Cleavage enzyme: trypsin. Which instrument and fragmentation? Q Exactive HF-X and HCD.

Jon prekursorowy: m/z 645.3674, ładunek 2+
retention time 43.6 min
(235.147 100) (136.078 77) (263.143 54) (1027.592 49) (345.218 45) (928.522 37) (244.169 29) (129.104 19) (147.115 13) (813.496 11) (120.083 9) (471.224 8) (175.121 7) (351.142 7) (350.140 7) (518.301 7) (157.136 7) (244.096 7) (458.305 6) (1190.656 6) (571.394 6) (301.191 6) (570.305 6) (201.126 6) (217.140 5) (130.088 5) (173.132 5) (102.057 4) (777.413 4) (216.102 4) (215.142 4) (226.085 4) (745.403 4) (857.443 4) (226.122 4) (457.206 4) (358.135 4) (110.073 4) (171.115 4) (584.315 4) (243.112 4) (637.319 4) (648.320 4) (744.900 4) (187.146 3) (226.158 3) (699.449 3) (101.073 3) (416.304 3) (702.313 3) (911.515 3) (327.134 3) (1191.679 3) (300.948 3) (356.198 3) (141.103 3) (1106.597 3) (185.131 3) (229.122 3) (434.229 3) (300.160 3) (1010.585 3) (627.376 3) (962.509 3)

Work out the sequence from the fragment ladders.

Precursor m/z = 645.3674, charge = 2+, neutral mass = 1288.720 Da.

y ladder (C-terminus first), start = water + proton (19.018):
y1 147.115: +128.097 = K
y2 244.169: +97.054 = P
y3 345.218: +101.049 = T
y4 458.305: +113.087 = L/I
y5 571.394: +113.089 = L/I
y6 699.449: +128.055 = Q
y7 813.496: +114.047 = N
y8 928.522: +115.026 = D
y9 1027.592: +99.070 = V
y10 1190.656: +163.064 = Y
Last y -> MH+ (whole peptide): 99.07 = V

The spectrum matches VYVDNQLITPK, whose calculated mass is 1288.703 Da. The steps do not tell L from I, so the letters chosen there are not shown by the ladders.

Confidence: high
Peak labels: y1 (147.12); y2 (244.17); y3 (345.22); y4 (458.31); y5 (571.39); y6 (699.45); y7 (813.50); y8 (928.52); y9 (1027.59); y10 (1190.66); b2 (263.14); y1-H2O (129.10); y1-NH3 (130.09); y2-H2O (226.16); b6-NH3 (702.31); a2 (235.15); int IT-CO (187.15); int IT (215.14); int NQ (243.11); int NQL (356.20); int DNQL (471.22); Q immonium (101.07); Y immonium (136.08)